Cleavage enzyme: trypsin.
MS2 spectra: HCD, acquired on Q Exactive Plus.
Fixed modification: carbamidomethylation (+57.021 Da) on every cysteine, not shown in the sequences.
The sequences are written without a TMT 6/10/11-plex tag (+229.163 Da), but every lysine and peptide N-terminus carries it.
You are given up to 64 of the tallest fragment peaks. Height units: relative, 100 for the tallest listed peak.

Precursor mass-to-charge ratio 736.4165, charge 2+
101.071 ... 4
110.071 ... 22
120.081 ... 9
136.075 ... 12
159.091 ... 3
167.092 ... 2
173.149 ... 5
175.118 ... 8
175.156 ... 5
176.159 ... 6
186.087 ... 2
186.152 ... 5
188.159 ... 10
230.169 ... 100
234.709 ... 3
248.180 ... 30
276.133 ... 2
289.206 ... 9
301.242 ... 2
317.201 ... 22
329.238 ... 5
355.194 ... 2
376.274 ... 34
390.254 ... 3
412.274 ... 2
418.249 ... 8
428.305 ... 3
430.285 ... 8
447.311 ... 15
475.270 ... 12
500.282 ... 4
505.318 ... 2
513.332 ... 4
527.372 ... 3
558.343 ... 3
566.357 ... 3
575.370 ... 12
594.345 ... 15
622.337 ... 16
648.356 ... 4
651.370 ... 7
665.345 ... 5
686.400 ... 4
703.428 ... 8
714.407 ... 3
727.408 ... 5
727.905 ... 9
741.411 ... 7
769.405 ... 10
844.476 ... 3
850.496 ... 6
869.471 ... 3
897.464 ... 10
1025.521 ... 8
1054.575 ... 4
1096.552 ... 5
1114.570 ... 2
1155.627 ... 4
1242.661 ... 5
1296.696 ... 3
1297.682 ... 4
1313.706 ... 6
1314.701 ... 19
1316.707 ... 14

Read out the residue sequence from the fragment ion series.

The precursor is at m/z 736.4165, its charge is 2+, and its neutral mass is 1470.818 Da.

Reading the y ions from the C-terminus, with water plus a proton (19.018) as the start:
y1 376.274: +357.256 = K(+229.16)
y2 447.311: +71.037 = A
y3 575.370: +128.059 = Q
y4 703.428: +128.058 = Q
y5 850.496: +147.068 = F
y7 1054.575: +204.079 = a gap that may be F + G (this step gives no order)
y8 1155.627: +101.052 = T
Last y ion to whole peptide (MH+): 316.20 = S with the terminal +229.16

Start at 1.007 (a proton) and follow the b series from the N-terminus:
b1 317.201: +316.194 = S with the terminal +229.16
b2 418.249: +101.048 = T
b3 475.270: +57.021 = G
b4 622.337: +147.067 = F
b5 769.405: +147.068 = F
b6 897.464: +128.059 = Q
b7 1025.521: +128.057 = Q
b8 1096.552: +71.031 = A
Going from the last b ion to the whole peptide (MH+ minus water): 357.26 = K(+229.16)

Spectrum assigned to STGFFQQAK (calc. 1470.824 Da).

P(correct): 0.99
Fragment ions:
  376.27 y1
  447.31 y2
  575.37 y3
  703.43 y4
  850.50 y5
  1054.58 y7
  1155.63 y8
  317.20 b1
  418.25 b2
  475.27 b3
  622.34 b4
  769.41 b5
  897.46 b6
  1025.52 b7
  1096.55 b8
  430.29 y2-NH3
  558.34 y3-NH3
  686.40 y4-NH3
  289.21 a1
  390.25 a2
  594.35 a4
  741.41 a5
  869.47 a6
  727.41 precursor-H2O++
  727.91 precursor-NH3++
  101.07 imm(Q)
  120.08 imm(F)
  230.17 intact tag